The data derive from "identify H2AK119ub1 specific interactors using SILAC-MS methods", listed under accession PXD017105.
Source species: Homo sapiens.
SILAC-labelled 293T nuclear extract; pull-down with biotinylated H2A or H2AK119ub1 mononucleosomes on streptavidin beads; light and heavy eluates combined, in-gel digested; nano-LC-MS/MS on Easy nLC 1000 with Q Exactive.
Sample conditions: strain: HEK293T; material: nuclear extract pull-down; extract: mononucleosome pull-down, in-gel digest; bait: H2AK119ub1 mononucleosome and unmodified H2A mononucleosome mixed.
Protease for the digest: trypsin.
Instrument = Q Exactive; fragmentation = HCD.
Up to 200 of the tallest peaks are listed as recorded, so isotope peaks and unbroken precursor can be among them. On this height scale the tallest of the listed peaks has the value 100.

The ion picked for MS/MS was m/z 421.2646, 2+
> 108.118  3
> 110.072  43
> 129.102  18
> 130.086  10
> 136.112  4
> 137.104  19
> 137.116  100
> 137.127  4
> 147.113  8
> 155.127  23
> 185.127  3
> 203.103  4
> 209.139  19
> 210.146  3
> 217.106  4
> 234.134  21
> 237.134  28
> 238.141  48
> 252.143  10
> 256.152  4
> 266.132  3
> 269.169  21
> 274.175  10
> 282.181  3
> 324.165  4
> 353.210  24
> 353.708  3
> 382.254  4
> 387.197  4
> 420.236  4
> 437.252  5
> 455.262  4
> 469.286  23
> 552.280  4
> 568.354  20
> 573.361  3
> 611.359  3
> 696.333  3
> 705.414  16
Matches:
* K[+8.0142]HVSLNK[+8.0142] [very strong]
Modifications: a heavy SILAC label on K1 and a heavy SILAC label on K7; Formula: C24[13C]12H64N8[15N]4O10; Monoisotopic mass: 840.5152 Da; Share of listed intensity explained: 57%; Cleavages seen: 6 of 6; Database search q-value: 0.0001; Protein: DNA-dependent protein kinase catalytic subunit (PRKDC, P78527); Residues: 1141-1147; Species: Homo sapiens; Order taken from the database: none
Marked peaks: 155.127 (y1), 269.169 (y2), 382.254 (y3), 469.286 (y4), 568.354 (y5), 705.414 (y6), 353.210 (y6 2+), 274.175 (b2), 573.361 (b5), 137.116 (y1-H2O), 252.143 (y2-NH3), 324.165 (internal HVS), 437.252 (internal HVSL), 110.072 (imm. H), 353.708 (y6 2+ isotope)